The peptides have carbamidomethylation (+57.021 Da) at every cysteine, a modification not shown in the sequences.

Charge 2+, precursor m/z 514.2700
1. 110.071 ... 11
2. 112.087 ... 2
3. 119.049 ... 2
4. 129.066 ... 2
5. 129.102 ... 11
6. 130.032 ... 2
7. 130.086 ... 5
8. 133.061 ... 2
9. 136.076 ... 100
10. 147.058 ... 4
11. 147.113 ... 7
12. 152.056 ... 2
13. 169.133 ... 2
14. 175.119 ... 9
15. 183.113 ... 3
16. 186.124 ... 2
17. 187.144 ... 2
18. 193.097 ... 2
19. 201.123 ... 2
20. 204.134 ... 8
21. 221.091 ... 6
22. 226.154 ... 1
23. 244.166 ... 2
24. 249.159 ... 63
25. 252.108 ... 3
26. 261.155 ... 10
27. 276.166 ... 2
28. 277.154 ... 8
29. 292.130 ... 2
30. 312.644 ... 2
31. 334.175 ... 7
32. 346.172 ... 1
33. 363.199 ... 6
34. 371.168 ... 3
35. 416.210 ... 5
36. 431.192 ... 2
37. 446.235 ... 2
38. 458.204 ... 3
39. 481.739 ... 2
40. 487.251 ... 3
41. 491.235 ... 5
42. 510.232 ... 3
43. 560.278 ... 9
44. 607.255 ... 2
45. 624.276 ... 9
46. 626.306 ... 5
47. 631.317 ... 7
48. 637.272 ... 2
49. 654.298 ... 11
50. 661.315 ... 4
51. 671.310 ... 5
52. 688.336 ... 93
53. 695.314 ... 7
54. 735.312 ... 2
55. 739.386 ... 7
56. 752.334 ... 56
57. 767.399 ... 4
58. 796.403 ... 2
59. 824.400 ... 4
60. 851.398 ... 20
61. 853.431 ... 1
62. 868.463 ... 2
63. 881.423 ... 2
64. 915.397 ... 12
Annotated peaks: {"147.113": "y1 +K", "204.134": "y2 +G", "261.155": "y3 +G", "491.235": "b4", "654.298": "b5 +Y", "824.400": "b7 +IG", "881.423": "b8 +G", "129.102": "y1-18", "130.086": "y1-17", "186.124": "y2-18", "346.172": "y7-17(2+)", "637.272": "b5-17", "626.306": "a5", "853.431": "a8", "334.175": "YIG internal", "112.087": "Imm-R-17", "136.076": "Imm-Y"}
Proposed sequence: RYGNYIGGK
Probability: 99%
Chemical formula: C46H70N14O13
Intensity explained: 31%
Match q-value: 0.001
Residues the ladder does not order: R1-N4

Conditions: The proteins underwent trypsin digestion. Which instrument and fragmentation? Q Exactive and HCD.